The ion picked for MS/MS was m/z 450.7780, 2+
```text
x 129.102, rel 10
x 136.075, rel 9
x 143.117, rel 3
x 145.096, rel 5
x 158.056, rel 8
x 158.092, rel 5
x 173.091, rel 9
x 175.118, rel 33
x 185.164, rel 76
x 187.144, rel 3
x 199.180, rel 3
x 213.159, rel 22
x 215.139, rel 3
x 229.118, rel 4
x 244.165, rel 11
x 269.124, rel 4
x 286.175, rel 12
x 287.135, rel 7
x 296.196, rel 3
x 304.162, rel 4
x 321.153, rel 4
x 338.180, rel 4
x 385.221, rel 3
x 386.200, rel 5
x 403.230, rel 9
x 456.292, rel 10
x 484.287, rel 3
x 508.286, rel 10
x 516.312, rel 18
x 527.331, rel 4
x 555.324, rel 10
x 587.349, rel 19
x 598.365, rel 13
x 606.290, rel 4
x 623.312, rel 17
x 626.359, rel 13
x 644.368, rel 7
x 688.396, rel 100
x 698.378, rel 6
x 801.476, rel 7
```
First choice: VITALVER [very strong]
Modified residues: none; Monoisotopic mass: 899.5440 Da; Precursor mass error: -2.9 ppm; Cleavages seen: 7 of 7; Organism: Mus musculus; Observed mass: 899.541 Da; Residues whose order the peaks leave open: none
Matched peaks:
```text
x 129.102, rel 10, ann none
x 136.075, rel 9, ann none
x 143.117, rel 3, ann none
x 145.096, rel 5, ann internal TA-CO
x 158.056, rel 8, ann none
x 158.092, rel 5, ann y1-NH3
x 173.091, rel 9, ann internal TA
x 175.118, rel 33, ann y1
x 185.164, rel 76, ann a2
x 187.144, rel 3, ann internal IT-CO
x 199.180, rel 3, ann none
x 213.159, rel 22, ann b2
x 215.139, rel 3, ann internal IT
x 229.118, rel 4, ann internal VE
x 244.165, rel 11, ann none
x 269.124, rel 4, ann none
x 286.175, rel 12, ann internal ITA
x 287.135, rel 7, ann y2-NH3
x 296.196, rel 3, ann b3-H2O
x 304.162, rel 4, ann y2
x 321.153, rel 4, ann none
x 338.180, rel 4, ann none
x 385.221, rel 3, ann y3-H2O
x 386.200, rel 5, ann y3-NH3
x 403.230, rel 9, ann y3
x 456.292, rel 10, ann none
x 484.287, rel 3, ann none
x 508.286, rel 10, ann none
x 516.312, rel 18, ann y4
x 527.331, rel 4, ann none
x 555.324, rel 10, ann none
x 587.349, rel 19, ann y5
x 598.365, rel 13, ann none
x 606.290, rel 4, ann none
x 623.312, rel 17, ann none
x 626.359, rel 13, ann none
x 644.368, rel 7, ann none
x 688.396, rel 100, ann y6
x 698.378, rel 6, ann none
x 801.476, rel 7, ann y7
```

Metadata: The sample material stems from Mus musculus. The sample: material: male germ cells; fraction: fraction 3. The proteins had been digested by trypsin. Setup: Q Exactive HF, HCD.